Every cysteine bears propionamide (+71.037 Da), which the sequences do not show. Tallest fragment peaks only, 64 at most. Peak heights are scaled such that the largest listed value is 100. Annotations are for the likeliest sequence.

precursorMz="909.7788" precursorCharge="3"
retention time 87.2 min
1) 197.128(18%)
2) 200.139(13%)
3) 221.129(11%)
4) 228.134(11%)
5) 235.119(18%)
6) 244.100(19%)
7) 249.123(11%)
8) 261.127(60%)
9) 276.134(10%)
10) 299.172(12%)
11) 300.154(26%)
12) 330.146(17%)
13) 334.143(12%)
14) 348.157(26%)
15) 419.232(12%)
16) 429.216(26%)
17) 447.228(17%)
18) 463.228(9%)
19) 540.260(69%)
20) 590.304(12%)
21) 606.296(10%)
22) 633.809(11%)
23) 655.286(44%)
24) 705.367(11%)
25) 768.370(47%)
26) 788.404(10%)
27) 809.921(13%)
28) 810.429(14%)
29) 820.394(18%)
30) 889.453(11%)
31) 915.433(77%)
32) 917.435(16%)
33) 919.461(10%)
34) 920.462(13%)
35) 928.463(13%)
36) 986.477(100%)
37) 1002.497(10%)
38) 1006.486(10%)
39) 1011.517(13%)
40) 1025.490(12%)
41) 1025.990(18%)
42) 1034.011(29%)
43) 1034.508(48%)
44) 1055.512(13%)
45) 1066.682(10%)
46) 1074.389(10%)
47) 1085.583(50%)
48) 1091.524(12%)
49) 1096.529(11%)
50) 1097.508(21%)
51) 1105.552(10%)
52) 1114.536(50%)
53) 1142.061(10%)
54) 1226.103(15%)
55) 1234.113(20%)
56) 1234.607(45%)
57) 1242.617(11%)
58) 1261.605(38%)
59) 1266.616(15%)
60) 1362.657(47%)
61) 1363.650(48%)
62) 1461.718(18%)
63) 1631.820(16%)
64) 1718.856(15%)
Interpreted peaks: y(4) at 540.260, y(5) at 655.286, y(6) at 768.370, y(7) at 915.433, y(8) at 986.477, y(9) at 1114.536, y(10) at 1261.605, y(11) at 1362.657, y(12) at 1461.718, y(14) at 1631.820, y(15) at 1718.856, y(16)(2+) at 928.463, y(18)(2+) at 1034.011, y(19)(2+) at 1091.524, y(22)(2+) at 1234.113, b(2) at 261.127, b(3) at 348.157, b(4) at 447.228, b(12) at 1266.616, b(12)(2+) at 633.809, y(9)-NH3 at 1097.508, y(16)-H2O(2+) at 919.461, y(18)-NH3(2+) at 1025.490, b(2)-CH4SO at 197.128, b(3)-H2O at 330.146, b(4)-H2O at 429.216, a(4) at 419.232, int. TF-CO at 221.129, int. TF at 249.123, int. FQ at 276.134, int. M[Oxidation]SV at 334.143, int. PNHSGL at 606.296, y(18)-NH3(2+) isotope at 1025.990, y(18)(2+) isotope at 1034.508, y(22)(2+) isotope at 1234.607, y(11) isotope at 1363.650
Top hit: IM[Oxidation]SVVDPNHSGLVTFQAFIDFMSR (99%)
Mods: oxidation on M2
Molecular formula: C122H187N31O36S2
Calculated mass: 2726.3196 Da
Mass error: -1.9 ppm
Intensity explained: 72%
Backbone bonds with an ion: 17 of 23
Organism: Bos taurus
Order not fixed by the main ion series: I1-M2, P7-N8, G11-L12, F21-R24

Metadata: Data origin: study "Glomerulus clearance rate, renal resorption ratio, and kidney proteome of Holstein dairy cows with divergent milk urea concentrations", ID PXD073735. Sampled organism(s): Bos taurus. Sample details: strain: German Holstein; material: kidney cortex and medulla; medium: total mixed ration, 15% crude protein. Protein digestion was performed with trypsin. For these measurements the instrument was Q Exactive HF.